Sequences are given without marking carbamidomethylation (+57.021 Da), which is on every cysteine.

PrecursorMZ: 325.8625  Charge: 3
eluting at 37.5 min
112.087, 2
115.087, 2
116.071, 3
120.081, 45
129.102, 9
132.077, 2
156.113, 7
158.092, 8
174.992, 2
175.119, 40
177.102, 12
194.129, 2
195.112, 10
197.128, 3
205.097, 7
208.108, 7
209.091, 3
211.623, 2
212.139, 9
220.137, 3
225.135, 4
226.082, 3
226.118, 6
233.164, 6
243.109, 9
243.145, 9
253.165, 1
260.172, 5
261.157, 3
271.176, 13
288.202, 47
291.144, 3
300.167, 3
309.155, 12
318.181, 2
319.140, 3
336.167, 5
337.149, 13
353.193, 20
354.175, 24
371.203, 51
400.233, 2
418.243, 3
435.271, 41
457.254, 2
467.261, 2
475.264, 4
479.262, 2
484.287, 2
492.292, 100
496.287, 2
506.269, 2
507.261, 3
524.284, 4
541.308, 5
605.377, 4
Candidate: KNQLGFLR (near certain, 99%)
Elemental formula: C44H74N14O11
Calculated monoisotopic mass: 974.5661 Da
Backbone bonds with an ion: 6 of 7
Measured neutral mass: 974.566 Da
Order not shown by the fragments: K1-N2
Ion assignments: imm R-NH3 (112.087) | imm F (120.081) | y1-NH3 (158.092) | y1 (175.119) | b3-H2O^2+ (177.102) | int. GF (205.097) | b2-H2O (225.135) | b2-NH3 (226.118) | int. FL-CO (233.164) | int. NQ (243.109) | b2 (243.145) | int. FL (261.157) | y2-NH3 (271.176) | y2 (288.202) | int. LGF (318.181) | b3-H2O (353.193) | b3-NH3 (354.175) | b3 (371.203) | y3-NH3 (418.243) | y3 (435.271) | b4-NH3 (467.261) | y4-NH3 (475.264) | b4 (484.287) | y4 (492.292) | b5-NH3 (524.284) | b5 (541.308) | y5 (605.377)

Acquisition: Species of origin: Homo sapiens. enzyme=trypsin. Precursors were fragmented using HCD.